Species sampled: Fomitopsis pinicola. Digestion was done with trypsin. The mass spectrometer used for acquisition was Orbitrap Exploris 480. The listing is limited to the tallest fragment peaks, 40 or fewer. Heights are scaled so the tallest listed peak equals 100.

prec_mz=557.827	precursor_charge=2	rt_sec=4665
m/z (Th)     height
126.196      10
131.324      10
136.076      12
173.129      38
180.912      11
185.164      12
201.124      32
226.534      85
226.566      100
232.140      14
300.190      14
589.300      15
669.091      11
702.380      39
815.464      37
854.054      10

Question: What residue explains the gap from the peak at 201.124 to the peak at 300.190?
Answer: The step is 99.066; valine (V) has residue mass 99.068 and matches it.

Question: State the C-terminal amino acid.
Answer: R, arginine.

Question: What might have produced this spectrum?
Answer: SLVILDELGR
Reliability: 99%
Runners-up: none

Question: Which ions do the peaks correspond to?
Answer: [(232.140, "y2 +GR"), (589.300, "y5 +DEL"), (702.380, "y6 +L"), (815.464, "y7 +I"), (201.124, "b2 +SL"), (300.190, "b3 +V"), (173.129, "a2")]

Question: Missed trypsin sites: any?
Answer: No site was missed.